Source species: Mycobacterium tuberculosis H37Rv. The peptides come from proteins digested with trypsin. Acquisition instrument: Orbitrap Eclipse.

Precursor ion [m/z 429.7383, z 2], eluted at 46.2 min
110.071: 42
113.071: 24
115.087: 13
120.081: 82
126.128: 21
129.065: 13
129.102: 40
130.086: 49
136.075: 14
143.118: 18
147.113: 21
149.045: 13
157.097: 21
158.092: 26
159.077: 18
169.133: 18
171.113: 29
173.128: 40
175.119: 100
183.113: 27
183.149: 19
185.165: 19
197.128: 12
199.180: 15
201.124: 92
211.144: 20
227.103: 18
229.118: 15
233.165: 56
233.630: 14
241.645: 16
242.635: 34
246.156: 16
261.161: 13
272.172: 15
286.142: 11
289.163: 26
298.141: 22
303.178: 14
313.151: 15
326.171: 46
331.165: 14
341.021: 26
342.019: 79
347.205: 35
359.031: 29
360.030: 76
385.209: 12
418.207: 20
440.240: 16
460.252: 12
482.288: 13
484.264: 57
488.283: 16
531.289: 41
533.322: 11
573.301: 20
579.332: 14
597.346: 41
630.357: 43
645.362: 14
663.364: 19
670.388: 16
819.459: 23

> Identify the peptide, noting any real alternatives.
1. DLVIENR (good, 95%)

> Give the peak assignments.
175.12 (y1), 289.16 (y2), 418.21 (y3), 531.29 (y4), 630.36 (y5), 229.12 (b2), 158.09 (y1-NH3), 201.12 (a2)